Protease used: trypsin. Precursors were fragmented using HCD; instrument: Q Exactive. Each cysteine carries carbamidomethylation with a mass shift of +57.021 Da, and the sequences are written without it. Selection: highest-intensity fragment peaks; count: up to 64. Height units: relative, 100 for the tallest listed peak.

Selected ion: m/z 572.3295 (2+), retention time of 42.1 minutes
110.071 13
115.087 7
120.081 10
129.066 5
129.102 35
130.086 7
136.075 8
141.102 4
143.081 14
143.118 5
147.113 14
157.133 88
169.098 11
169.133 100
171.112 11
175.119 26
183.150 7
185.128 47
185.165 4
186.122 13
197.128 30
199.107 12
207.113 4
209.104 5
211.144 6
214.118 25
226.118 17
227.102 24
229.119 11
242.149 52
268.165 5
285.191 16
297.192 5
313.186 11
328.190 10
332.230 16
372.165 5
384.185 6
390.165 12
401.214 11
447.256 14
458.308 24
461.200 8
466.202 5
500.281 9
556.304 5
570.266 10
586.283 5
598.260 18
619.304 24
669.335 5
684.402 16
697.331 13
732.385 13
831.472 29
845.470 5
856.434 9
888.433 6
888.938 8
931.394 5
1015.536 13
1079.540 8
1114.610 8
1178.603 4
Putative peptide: AAAVFLAVPER, 99%
Mods: none
Calculated monoisotopic mass: 1142.6448 Da
Mass error: -0.3 ppm
Explained intensity: 20%
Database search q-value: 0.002
Neutral mass: 1142.644 Da
Peptide ends: one end was not made by the enzyme
Labelled peaks: 115.087 a2 | 120.081 immonium F | 143.081 b2 | 175.119 y1 | 186.122 a3 | 214.118 b3 | 285.191 a4 | 313.186 b4 | 384.185 y3-NH3 | 401.214 y3 | 500.281 y4 | 684.402 y6 | 831.472 y7